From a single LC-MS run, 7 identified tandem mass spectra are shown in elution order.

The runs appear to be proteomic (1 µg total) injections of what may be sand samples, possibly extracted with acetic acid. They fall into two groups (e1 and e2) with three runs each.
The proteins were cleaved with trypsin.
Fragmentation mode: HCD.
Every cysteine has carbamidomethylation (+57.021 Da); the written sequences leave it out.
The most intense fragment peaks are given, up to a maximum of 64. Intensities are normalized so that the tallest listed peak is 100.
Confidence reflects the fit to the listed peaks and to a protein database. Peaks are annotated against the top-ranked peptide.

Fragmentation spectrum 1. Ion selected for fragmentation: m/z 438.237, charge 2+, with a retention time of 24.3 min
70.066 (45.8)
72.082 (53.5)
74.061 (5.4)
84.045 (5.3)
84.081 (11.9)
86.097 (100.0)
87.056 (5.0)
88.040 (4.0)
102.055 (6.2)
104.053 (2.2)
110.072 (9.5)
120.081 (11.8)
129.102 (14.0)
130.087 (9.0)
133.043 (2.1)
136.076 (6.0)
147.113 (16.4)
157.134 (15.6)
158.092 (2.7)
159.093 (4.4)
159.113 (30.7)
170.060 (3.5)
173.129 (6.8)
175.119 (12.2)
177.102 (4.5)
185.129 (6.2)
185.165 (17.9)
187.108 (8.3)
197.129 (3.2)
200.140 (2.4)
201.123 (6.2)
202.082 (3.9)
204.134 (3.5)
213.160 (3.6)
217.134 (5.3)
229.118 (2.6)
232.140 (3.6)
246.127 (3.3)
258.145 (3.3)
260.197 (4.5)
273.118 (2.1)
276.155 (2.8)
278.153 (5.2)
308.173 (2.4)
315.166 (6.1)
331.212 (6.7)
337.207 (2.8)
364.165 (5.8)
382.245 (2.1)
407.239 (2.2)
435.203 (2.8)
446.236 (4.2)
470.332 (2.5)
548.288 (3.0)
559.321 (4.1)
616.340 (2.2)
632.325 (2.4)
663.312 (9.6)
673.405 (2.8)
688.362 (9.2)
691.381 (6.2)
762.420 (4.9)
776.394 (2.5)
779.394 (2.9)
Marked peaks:
- y(1), 147.11
- y(2), 204.13
- y(3), 364.17
- y(4), 435.20
- y(5), 548.29
- y(6), 663.31
- y(7), 776.39
- b(2), 213.16
- y(1)-H2O, 129.10
- y(1)-NH3, 130.09
- y(2)-NH3, 187.11
- a(2), 185.17
- int LA-CO, 157.13
- int LA, 185.13
- int LD-CO, 201.12
- int LD, 229.12
- immonium V, 72.08
- immonium K-NH3, 84.08
- immonium L/I, 86.10
- immonium D, 88.04
- immonium C(cam), 133.04
Possible sequences:
- VLDLACGK - very strong, 99%
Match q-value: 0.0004 | Residues whose order the peaks leave open: none

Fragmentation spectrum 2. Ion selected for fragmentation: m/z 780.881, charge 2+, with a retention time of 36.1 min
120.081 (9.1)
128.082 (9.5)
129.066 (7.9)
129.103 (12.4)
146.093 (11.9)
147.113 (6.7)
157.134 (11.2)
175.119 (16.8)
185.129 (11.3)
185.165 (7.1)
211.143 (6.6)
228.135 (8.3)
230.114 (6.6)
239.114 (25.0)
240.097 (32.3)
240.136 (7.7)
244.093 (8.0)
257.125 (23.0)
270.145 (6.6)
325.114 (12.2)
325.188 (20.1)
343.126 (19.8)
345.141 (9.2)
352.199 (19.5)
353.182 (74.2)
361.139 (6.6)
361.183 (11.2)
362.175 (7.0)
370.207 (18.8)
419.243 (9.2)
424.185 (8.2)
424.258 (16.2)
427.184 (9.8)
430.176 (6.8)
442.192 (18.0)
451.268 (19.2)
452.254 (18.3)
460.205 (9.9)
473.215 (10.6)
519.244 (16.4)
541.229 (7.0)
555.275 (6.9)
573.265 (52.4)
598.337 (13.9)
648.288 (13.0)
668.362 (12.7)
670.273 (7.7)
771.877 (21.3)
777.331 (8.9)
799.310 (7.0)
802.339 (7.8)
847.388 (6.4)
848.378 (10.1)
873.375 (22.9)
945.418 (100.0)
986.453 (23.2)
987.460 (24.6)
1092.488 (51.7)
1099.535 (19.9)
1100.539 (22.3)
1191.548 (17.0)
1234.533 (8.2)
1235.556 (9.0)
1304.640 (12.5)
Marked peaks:
- y(1), 147.11
- y(4), 519.24
- y(5), 648.29
- y(6), 777.33
- y(7), 848.38
- y(8), 945.42
- y(8)++, 473.22
- y(9), 1092.49
- y(10), 1191.55
- y(11), 1304.64
- b(2), 257.13
- b(3), 370.21
- y(1)-H2O, 129.10
- b(2)-H2O, 239.11
- b(2)-NH3, 240.10
- b(3)-H2O, 352.20
- b(3)-NH3, 353.18
- b(4)-H2O, 451.27
- b(4)-NH3, 452.25
- b(5)-H2O, 598.34
- p-H2O++, 771.88
- int EN, 244.09
- int PAEE, 427.18
- int PAEEN, 541.23
- int PAEENE, 670.27
- immonium F, 120.08
Possible sequences:
- QQLVFPAEENEEK - very strong, 99%
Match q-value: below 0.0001 | Residues whose order the peaks leave open: N10-E12

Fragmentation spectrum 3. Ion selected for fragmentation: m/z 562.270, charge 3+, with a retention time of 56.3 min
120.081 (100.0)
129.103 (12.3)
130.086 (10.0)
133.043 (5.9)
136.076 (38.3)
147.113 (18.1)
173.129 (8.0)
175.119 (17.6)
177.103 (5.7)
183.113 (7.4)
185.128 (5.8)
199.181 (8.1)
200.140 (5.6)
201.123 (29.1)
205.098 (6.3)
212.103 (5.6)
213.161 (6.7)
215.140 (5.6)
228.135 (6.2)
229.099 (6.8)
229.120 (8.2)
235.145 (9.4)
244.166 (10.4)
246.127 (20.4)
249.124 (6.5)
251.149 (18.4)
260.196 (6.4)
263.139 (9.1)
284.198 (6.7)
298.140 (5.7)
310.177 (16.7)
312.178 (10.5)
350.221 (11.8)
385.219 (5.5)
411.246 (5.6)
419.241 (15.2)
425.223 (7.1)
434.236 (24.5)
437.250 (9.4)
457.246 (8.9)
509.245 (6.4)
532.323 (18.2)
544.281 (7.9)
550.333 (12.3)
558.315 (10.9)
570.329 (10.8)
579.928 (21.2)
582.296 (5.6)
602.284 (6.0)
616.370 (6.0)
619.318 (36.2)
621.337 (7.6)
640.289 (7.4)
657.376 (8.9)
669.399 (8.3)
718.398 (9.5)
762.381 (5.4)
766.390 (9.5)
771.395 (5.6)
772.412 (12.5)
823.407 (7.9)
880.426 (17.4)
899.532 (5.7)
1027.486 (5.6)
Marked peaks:
- y(1), 175.12
- y(4), 434.24
- y(6), 619.32
- y(7), 766.39
- y(8), 823.41
- y(9), 880.43
- y(10), 1027.49
- y(5)-H2O, 544.28
- y(6)-NH3, 602.28
- b(8)-H2O, 509.25
- b(9)-H2O, 640.29
- int GGL, 228.14
- immonium F, 120.08
Possible sequences:
- AGGGGLGGMFGGFGQSTAR - strong, 90%
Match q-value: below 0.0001 | Residues whose order the peaks leave open: A1-M9, G14-Q15, S16-A18

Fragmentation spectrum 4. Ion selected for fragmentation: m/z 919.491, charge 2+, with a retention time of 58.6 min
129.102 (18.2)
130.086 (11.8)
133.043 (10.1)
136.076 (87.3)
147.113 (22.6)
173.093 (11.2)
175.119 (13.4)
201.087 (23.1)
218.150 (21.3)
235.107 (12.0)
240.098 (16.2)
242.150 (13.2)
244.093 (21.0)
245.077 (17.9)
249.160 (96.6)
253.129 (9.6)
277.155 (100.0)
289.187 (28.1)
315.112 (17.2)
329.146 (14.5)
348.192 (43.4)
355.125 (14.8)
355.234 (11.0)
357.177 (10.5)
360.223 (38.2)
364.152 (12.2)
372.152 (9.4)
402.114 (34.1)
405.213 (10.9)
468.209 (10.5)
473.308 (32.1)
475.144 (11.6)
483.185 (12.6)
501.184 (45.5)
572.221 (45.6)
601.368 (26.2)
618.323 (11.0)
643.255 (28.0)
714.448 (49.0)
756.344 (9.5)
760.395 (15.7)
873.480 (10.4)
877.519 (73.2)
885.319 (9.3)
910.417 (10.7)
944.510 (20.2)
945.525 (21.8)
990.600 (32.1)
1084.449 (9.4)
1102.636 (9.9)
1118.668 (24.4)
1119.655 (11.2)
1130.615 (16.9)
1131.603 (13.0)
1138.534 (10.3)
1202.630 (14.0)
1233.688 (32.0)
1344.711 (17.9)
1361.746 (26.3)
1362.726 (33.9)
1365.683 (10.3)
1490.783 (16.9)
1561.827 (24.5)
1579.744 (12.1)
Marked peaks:
- y(1), 147.11
- y(2), 218.15
- y(3), 289.19
- y(4), 360.22
- y(5), 473.31
- y(6), 601.37
- y(7), 714.45
- y(8), 877.52
- y(9), 990.60
- y(10), 1118.67
- y(11), 1233.69
- y(12), 1361.75
- y(13), 1490.78
- y(14), 1561.83
- b(2), 277.16
- b(3), 348.19
- b(11), 1365.68
- y(1)-H2O, 129.10
- y(1)-NH3, 130.09
- y(12)-NH3, 1344.71
- a(2), 249.16
- int AE-CO, 173.09
- int AE, 201.09
- int YA, 235.11
- int QL, 242.15
- int QD, 244.09
- int AEQ, 329.15
- int LQL, 355.23
- int DQL, 357.18
- int YAE, 364.15
- int QDQ, 372.15
- int QLY, 405.21
- immonium Y, 136.08
Possible sequences:
- LYAEQDQLYLQLAAAK - very strong, 99%
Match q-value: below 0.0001 | Residues whose order the peaks leave open: L1-Y2

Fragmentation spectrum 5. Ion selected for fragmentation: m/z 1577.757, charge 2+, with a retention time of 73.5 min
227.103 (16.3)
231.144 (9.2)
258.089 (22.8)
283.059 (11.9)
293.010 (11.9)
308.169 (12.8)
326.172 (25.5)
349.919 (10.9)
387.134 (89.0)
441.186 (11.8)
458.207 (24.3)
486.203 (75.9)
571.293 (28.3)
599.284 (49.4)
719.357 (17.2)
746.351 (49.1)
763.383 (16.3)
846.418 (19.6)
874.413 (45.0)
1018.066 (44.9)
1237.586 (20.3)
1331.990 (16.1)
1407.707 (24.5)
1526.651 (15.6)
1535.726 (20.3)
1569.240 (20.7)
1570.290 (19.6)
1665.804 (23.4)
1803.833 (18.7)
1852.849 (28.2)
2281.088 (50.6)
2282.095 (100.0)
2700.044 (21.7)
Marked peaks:
- y(10), 1237.59
- y(12), 1407.71
- y(14), 1535.73
- y(17), 1852.85
- y(21), 2281.09
- b(2), 258.09
- b(3), 387.13
- b(4), 486.20
- b(5), 599.28
- b(6), 746.35
- b(7), 874.41
- a(4), 458.21
- a(5), 571.29
- a(7), 846.42
- p-NH3++, 1569.24
- int PE, 227.10
- int GIH, 308.17
- int PEV, 326.17
- y(21) isotope, 2282.10
Possible sequences:
- CPEVLFQPAFIGMEGAGIHETTYQSIMK - strong, 90%
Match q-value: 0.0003 | Residues whose order the peaks leave open: C1-P2, P8-I11, G12-E14, G15-A16, G17-I18, H19-K28

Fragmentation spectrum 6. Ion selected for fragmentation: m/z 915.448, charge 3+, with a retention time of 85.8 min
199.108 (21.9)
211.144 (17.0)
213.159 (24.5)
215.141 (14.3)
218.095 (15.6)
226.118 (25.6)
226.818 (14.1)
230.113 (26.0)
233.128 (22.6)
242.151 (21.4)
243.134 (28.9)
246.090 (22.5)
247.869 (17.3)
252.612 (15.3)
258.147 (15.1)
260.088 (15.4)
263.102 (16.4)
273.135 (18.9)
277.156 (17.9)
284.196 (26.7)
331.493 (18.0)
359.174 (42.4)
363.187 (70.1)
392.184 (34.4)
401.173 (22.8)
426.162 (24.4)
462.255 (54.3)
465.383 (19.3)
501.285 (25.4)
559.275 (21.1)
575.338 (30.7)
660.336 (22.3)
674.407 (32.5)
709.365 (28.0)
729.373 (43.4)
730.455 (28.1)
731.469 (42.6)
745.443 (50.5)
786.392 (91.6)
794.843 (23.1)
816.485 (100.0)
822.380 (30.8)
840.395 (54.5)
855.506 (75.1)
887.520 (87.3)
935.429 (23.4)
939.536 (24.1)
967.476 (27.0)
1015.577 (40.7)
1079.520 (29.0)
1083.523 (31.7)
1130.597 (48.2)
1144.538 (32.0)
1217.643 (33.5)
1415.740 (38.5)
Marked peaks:
- y(3), 363.19
- y(4), 462.26
- y(5), 575.34
- y(6), 674.41
- y(7), 745.44
- y(8), 816.49
- y(9), 887.52
- y(11), 1015.58
- y(12), 1130.60
- y(13), 1217.64
- y(15), 1415.74
- b(2), 277.16
- b(3), 392.18
- b(7), 840.40
- y(2)-H2O, 258.15
- b(7)-H2O, 822.38
- int PT, 199.11
- int VL, 213.16
- int LE-CO, 215.14
- int AAV, 242.15
- int LE, 243.13
- int SDG, 260.09
- int DF, 263.10
- int GLL, 284.20
- int YDF, 426.16
Possible sequences:
- IYDFMGLLECSPTSDGAAAAVLVSEK - very strong, 99%
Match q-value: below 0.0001 | Residues whose order the peaks leave open: I1-Y2, F4-L7, L8-S11, P12-T13, G16-A17, S24-K26

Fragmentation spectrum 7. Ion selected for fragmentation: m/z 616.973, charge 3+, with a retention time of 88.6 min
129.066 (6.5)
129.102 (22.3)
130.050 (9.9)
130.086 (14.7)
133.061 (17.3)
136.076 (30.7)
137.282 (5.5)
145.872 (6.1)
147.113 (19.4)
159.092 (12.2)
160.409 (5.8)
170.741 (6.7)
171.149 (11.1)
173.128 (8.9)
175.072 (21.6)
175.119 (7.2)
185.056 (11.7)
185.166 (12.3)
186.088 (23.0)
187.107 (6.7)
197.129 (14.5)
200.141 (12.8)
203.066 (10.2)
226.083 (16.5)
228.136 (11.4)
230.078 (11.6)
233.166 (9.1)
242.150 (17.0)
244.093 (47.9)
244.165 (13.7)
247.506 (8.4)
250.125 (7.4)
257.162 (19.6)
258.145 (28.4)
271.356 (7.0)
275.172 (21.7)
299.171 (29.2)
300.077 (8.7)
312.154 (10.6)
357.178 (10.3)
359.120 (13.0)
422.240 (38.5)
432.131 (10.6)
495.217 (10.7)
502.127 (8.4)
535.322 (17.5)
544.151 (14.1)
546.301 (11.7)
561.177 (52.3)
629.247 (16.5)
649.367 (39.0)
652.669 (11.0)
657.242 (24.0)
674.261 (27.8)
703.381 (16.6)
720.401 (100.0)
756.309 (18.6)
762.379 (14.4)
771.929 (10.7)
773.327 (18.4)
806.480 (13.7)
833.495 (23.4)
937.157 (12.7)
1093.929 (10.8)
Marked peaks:
- y(1), 147.11
- y(2), 275.17
- y(3), 422.24
- y(4), 535.32
- y(5), 649.37
- y(6), 720.40
- y(7), 833.50
- b(2), 203.07
- b(4), 432.13
- b(5), 561.18
- b(6), 674.26
- b(7), 773.33
- y(1)-H2O, 129.10
- y(1)-NH3, 130.09
- y(2)-H2O, 257.16
- y(2)-NH3, 258.15
- y(6)-NH3, 703.38
- b(2)-H2O, 185.06
- b(3)-H2O, 300.08
- b(5)-NH3, 544.15
- b(6)-NH3, 657.24
- b(7)-NH3, 756.31
- a(2), 175.07
- int AN, 186.09
- int NL-CO, 200.14
- int NE-H2O, 226.08
- int NL, 228.14
- int DN, 230.08
- int QI, 242.15
- int NE, 244.09
- int IAN, 299.17
- int NEL, 357.18
- int DNE, 359.12
Possible sequences:
- DSDNELVDQIANLFQK - very strong, 99%
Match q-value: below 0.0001 | Residues whose order the peaks leave open: D1-S2, D3-N4, D8-Q9